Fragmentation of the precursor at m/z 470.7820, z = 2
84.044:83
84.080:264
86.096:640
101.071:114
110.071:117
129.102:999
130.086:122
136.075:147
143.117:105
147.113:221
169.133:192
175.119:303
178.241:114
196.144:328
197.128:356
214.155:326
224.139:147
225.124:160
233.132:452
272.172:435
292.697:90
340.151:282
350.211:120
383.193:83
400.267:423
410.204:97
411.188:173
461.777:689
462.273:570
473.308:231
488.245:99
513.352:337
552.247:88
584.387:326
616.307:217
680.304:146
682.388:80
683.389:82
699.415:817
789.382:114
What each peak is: imm(Q-NH3) 84.044; imm(K-NH3) 84.080; imm(L/I) 86.096; a1+ 101.071; y1+ 175.119; a2+ 214.155; b2-H2O+ 224.139; b2-NH3+ 225.124; y2+ 272.172; y5++ 292.697; b3-NH3+ 340.151; y6++ 350.211; y3+ 400.267; b4-H2O+ 410.204; b4-NH3+ 411.188; precursor-H2O++ 461.777; precursor-NH3++ 462.273; y4+ 513.352; y5+ 584.387; y6-NH3+ 682.388; y6+ 699.415
Best hit: QLDAIKPR - 0.99
Elemental formula: C41H73N13O12; Calculated mass: 939.5502 Da; Explained intensity: 61%; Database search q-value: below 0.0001; Measured neutral mass: 939.549 Da

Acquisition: Biological source: Prevotella intermedia ATCC 25611 = DSM 20706. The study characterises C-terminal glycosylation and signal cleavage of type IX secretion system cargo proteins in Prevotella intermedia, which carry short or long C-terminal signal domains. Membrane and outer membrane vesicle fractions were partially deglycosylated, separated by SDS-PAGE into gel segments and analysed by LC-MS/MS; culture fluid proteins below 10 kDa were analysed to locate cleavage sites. Sample details: strain: ATCC 25611; medium: brain-heart infusion and tryptic soy broth with hemin, vitamin K and cysteine; time: 24 h growth. Digested with trypsin. Acquired on Orbitrap Fusion Lumos.